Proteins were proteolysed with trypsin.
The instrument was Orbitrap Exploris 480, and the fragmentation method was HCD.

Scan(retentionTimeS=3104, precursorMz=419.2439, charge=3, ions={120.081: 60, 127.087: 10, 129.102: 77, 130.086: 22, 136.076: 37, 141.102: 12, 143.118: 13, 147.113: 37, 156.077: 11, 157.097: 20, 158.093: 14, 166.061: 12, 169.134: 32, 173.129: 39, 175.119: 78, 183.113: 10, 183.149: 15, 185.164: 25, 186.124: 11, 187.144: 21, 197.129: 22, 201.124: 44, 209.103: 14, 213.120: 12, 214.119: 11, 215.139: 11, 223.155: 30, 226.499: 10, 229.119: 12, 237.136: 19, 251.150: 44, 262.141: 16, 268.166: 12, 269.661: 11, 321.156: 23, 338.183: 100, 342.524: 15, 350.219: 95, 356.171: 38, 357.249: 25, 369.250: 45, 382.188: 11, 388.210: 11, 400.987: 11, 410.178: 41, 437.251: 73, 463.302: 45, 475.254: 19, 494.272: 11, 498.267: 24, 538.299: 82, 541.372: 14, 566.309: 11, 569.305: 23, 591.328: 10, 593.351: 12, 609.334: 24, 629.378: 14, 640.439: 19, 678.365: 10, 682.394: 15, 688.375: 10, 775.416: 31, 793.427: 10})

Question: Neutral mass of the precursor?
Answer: Result 1254.710 Da; calc: (m/z − 1.00728) × 3.

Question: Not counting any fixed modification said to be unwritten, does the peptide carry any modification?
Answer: None.

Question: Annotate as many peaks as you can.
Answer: y1 (175.119); y2 (338.183); y3 (437.251); y4 (538.299); y5 (609.334); y7 (793.427); b3 (350.219); b4 (463.302); y1-NH3 (158.093); y2-NH3 (321.156); y5-H2O (591.328); y7-H2O (775.416); y7-H2O++ (388.210); b6-H2O (629.378); a2 (185.164); TV-CO internal (173.129); TV-H2O internal (183.113); TV internal (201.124); HL-CO internal (223.155); VH internal (237.136); HL internal (251.150); imm. Y (136.076)

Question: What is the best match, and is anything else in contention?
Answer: LVHLPSATVYR
Match probability: 0.99

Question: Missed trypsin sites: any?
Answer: It has none.